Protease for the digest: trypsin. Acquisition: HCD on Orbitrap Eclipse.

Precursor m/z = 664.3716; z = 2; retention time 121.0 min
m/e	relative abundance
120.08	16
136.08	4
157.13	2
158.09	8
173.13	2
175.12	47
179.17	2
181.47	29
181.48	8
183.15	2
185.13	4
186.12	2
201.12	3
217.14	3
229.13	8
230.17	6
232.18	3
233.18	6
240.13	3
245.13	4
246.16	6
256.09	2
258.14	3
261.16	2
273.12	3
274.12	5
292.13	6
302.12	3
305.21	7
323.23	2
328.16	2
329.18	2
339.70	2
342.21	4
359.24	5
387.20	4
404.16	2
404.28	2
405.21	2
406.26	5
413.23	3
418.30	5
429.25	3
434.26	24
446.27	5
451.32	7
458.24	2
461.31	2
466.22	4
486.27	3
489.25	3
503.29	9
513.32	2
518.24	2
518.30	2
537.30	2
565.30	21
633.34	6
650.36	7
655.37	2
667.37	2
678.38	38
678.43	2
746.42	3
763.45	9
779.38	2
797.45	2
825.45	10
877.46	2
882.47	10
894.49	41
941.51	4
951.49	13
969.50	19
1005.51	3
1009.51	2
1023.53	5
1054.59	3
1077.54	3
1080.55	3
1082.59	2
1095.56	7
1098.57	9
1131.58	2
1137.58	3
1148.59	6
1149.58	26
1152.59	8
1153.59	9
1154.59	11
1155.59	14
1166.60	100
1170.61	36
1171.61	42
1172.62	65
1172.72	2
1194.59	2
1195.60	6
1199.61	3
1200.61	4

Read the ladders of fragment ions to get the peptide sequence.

Precursor record: m/z 664.3716 | charge 2+ | neutral mass 1326.729 Da.

y-ion series, C-terminus onward, starting at 19.018 (water plus a proton):
y1 175.12: +156.10 = R
y2 246.16: +71.04 = A
y3 359.24: +113.08 = L/I
y4 446.27: +87.03 = S
y5 503.29: +57.02 = G
y6 650.36: +147.07 = F
y7 763.45: +113.09 = L/I
y8 894.49: +131.04 = M
Spacing between the final y ion and MH+: 433.25 = E with the terminal +304.21

b ions read from the N-terminal end; the starting point is a proton (1.007):
b1 434.26: +433.25 = E with the terminal +304.21
b2 565.30: +131.04 = M
b3 678.38: +113.08 = L/I
b4 825.45: +147.07 = F
b5 882.47: +57.02 = G
b6 969.50: +87.03 = S
b7 1082.59: +113.09 = L/I
Delta (MH+ - H2O - last b): 227.14 = tentatively A + R, or L/I + N, or Q + V, order unknown

Record: peptide (+304.21)-EMLFGSLAR, matched; mass 1326.729 Da, calculated. The mass differences alone cannot distinguish L from I.

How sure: secure, 99%
Explained peaks:
y1	175.12
y2	246.16
y3	359.24
y4	446.27
y5	503.29
y6	650.36
y7	763.45
y8	894.49
b1	434.26
b2	565.30
b3	678.38
b4	825.45
b5	882.47
b6	969.50
b7	1082.59
y1-NH3	158.09
y2-NH3	229.13
y3-NH3	342.21
y4-NH3	429.25
y5-NH3	486.27
y6-NH3	633.34
y7-NH3	746.42
y8-NH3	877.46
b6-H2O	951.49
a1	406.26
a2	537.30
a4	797.45
a6	941.51
a7	1054.59
parent-H2O(2+)	655.37
internal GSL-H2O	240.13
internal GSL	258.14
internal FGS-H2O	274.12
internal FGS	292.13
internal GSLA	329.18
internal LFGS	405.21
F immonium	120.08
tag ion	305.21